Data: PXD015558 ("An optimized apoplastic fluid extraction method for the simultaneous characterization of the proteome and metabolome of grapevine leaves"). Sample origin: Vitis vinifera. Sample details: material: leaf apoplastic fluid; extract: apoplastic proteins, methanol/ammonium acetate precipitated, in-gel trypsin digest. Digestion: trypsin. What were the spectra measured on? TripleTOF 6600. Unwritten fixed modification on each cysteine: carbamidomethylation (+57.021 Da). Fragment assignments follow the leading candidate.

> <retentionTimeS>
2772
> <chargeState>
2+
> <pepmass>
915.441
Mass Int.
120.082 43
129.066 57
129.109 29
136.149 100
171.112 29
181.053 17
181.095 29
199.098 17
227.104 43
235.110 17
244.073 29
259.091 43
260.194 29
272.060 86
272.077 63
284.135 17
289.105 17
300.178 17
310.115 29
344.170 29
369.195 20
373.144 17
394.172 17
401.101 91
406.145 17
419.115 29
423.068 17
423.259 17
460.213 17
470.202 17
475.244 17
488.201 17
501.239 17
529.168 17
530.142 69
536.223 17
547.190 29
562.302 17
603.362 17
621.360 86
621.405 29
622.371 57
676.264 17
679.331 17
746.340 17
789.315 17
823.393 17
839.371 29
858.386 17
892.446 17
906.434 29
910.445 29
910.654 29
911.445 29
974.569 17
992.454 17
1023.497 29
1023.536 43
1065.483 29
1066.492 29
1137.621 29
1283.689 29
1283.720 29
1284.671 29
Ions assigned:
imm(F)	120.082
y2	260.194
b2-NH3	272.077
b2	289.105
b3-NH3	401.101
y3	423.259
b4-H2O	529.168
b4-NH3	530.142
b4	547.190
y5-H2O	603.362
y5	621.360
y5+i	622.371
b6-H2O	789.315
y7	823.393
y8-H2O	892.446
precursor-H2O²⁺	906.434
y8	910.445
y8+i	911.445
y9	1023.536
y11	1283.689
y11+i	1284.671
Best hit: QCEEFLISSDPTYLK 99%
Calculated monoisotopic mass: 1828.8553 Da
Explained intensity: 40%
Bonds covered: 8 of 14
Observed mass: 1828.867 Da
Order not shown by the fragments: Q1-C2, F5-L6, S9-D10, P11-T12, L14-K15